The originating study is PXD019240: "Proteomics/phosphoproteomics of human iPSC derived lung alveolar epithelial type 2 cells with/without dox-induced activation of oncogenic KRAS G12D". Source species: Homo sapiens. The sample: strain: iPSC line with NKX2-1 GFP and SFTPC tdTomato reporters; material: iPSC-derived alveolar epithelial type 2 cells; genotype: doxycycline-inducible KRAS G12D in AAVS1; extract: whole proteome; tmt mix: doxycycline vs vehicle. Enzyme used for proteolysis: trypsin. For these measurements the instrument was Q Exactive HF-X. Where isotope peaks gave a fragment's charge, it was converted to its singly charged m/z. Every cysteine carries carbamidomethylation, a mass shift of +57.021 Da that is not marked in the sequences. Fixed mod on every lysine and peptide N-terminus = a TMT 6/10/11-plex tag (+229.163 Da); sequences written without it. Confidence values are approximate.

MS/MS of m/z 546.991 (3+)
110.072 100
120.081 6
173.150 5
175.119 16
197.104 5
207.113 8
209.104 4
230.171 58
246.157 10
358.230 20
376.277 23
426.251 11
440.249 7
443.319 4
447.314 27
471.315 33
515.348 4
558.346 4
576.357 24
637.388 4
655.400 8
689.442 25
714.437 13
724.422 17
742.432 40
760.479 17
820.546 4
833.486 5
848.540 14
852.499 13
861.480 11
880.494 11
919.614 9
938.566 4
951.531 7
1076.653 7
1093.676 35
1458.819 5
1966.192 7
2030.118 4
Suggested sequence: QLPSSHALEAK
Chance of being right: 99%
Mods: only the fixed ones; Monoisotopic mass: 1637.9507 Da; Bond coverage: 9 of 10; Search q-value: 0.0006; From protein: Solute carrier family 35 member F5 (SLC35F5, Q8WV83); Location: 204-214; Neutral mass: 1637.951 Da; Residues the ladder does not order: P3-S4
Ion assignments: 110.072 -> immonium H | 209.104 -> internal HA | 230.171 -> cleaved tag | 358.230 -> b1 | 376.277 -> y1 | 440.249 -> b6++ | 443.319 -> a2 | 447.314 -> y2 | 471.315 -> b2 | 558.346 -> y3-H2O | 576.357 -> y3 | 637.388 -> b4-H2O | 655.400 -> b4 | 689.442 -> y4 | 714.437 -> a5 | 724.422 -> b5-H2O | 742.432 -> b5 | 760.479 -> y5 | 861.480 -> b6-H2O